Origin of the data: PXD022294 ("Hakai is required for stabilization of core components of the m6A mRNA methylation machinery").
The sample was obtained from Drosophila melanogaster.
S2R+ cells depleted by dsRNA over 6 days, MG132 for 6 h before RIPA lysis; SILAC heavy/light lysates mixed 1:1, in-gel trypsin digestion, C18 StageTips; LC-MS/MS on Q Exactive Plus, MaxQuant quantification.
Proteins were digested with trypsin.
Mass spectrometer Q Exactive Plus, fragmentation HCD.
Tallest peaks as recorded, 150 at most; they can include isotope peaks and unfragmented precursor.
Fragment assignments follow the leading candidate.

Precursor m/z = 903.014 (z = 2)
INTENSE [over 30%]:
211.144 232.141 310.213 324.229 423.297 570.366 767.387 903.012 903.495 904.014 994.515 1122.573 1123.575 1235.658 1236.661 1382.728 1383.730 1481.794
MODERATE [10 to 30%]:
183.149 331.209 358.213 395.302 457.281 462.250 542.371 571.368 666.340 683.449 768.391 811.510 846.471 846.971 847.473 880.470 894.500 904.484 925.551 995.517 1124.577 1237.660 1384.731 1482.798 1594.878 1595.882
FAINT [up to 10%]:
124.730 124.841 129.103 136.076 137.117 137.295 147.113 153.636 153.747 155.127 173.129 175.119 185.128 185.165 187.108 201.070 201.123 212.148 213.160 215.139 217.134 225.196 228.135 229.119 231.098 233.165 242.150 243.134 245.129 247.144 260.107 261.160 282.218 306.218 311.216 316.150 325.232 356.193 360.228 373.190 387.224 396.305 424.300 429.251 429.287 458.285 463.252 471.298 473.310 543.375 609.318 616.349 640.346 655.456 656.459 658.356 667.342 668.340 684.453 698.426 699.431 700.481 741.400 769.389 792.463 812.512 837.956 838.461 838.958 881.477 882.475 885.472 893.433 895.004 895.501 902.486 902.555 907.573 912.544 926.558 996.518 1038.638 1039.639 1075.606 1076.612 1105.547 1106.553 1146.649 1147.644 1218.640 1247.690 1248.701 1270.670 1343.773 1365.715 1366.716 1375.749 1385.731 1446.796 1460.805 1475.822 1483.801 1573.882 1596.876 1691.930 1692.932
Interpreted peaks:
  175.119 y1 +R
  232.141 y2 +G
  331.209 y3 +V
  462.250 y4 +M
  609.318 y5 +F
  666.340 y6 +G
  767.387 y7 +T
  880.470 y8 +I
  994.515 y9 +N
  1122.573 y10 +Q
  1235.658 y11 +L
  1382.728 y12 +F
  1481.794 y13 +V
  741.400 y13(2+)
  1594.878 y14 +L
  1691.930 y15 +P
  846.471 y15(2+)
  211.144 b2 +IP
  324.229 b3 +L
  423.297 b4 +V
  570.366 b5 +F
  683.449 b6 +L
  811.510 b7 +Q
  925.551 b8 +N
  1038.638 b9 +I
  1343.773 b12 +TGF
  1573.882 b14 +MV
  1105.547 y10-NH3
  1218.640 y11-NH3
  837.956 y15-NH3(2+)
  306.218 b3-H2O
  183.149 a2
  395.302 a4
  542.371 a5
  655.456 a6
  894.500 parent-NH3(2+)
  903.012 parent(2+)
  185.165 internal-LV-CO
  213.160 internal-LV
  215.139 internal-IT
  228.135 internal-NI
  233.165 internal-FL-CO
  242.150 internal-LQ
  247.144 internal-VF
  261.160 internal-FL
  310.213 internal-PLV
  356.193 internal-LQN
  360.228 internal-LVF
  457.281 internal-PLVF
  473.310 internal-LVFL
  698.426 internal-PLVFLQ
  212.148 b2 M+1
  311.216 internal-PLV M+1
  325.232 b3 M+1
  396.305 a4 M+1
  424.300 b4 M+1
  458.285 internal-PLVF M+1
  463.252 y4 M+1
  543.375 a5 M+1
  571.368 b5 M+1
  656.459 a6 M+1
  667.342 y6 M+1
  668.340 y6 M+2
  684.453 b6 M+1
  699.431 internal-PLVFLQ M+1
  768.391 y7 M+1
  769.389 y7 M+2
  812.512 b7 M+1
  838.461 y15-NH3(2+) M+1
  838.958 y15-NH3(2+) M+2
  846.971 y15(2+) M+1
  847.473 y15(2+) M+2
  881.477 y8 M+1
  882.475 y8 M+2
  895.004 parent-NH3(2+) M+1
  895.501 parent-NH3(2+) M+2
  926.558 b8 M+1
  995.517 y9 M+1
  996.518 y9 M+2
  1039.639 b9 M+1
  1106.553 y10-NH3 M+1
  1123.575 y10 M+1
  1124.577 y10 M+2
  1236.661 y11 M+1
  1237.660 y11 M+2
  1383.730 y12 M+1
  1384.731 y12 M+2
  1385.731 y12 M+3
  1482.798 y13 M+1
  1483.801 y13 M+2
  1595.882 y14 M+1
  1596.876 y14 M+2
  1692.932 y15 M+1
Likeliest peptide: IPLVFLQNITGFMVGR
Conf.: very strong
Mods: none
Monoisotopic mass: 1804.0069 Da
Intensity explained: 81%
Bonds covered: 15 of 15
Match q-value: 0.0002
From protein: Probable methylcrotonoyl-CoA carboxylase beta chain, mitochondrial (Mccc2, Q9V9A7)
Position in protein: 411-426
Residues the ladder does not order: none